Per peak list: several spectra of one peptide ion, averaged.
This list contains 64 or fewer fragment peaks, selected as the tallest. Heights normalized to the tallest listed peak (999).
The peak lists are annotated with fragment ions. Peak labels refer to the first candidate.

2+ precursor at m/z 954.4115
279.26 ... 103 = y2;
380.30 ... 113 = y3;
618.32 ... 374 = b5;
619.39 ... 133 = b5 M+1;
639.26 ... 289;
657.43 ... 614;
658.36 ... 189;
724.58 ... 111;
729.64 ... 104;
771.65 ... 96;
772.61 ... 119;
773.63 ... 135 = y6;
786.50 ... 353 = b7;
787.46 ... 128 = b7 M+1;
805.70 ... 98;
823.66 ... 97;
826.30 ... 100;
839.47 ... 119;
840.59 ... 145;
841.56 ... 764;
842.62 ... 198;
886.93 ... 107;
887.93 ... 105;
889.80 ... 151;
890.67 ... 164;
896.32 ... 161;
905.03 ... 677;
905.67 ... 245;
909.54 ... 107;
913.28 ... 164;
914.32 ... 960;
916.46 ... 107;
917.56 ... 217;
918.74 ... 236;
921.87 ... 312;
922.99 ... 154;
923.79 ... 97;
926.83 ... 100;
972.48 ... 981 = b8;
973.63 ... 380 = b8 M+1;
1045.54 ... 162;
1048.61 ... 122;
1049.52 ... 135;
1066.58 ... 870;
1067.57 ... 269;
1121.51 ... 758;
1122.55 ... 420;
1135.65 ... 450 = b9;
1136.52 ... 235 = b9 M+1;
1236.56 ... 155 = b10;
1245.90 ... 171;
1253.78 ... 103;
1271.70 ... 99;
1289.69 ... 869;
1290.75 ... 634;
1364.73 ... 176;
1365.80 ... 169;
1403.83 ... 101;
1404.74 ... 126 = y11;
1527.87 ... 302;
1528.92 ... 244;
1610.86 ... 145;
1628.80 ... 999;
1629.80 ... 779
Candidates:
  NIM[+15.9949]ENPAWYTQ[+0.9840]YTPY	probable, 95%
PTMs: oxidation on M3 and deamidation on Q11; Elemental formula: C88H118N18O28S; Calculated monoisotopic mass: 1906.8084 Da; Explained intensity: 20%; Cleavages seen: 8 of 14

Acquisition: The sample comes from Arabidopsis thaliana. Fragmented using CID. Expect fragment mass errors of up to 0.5 m/z.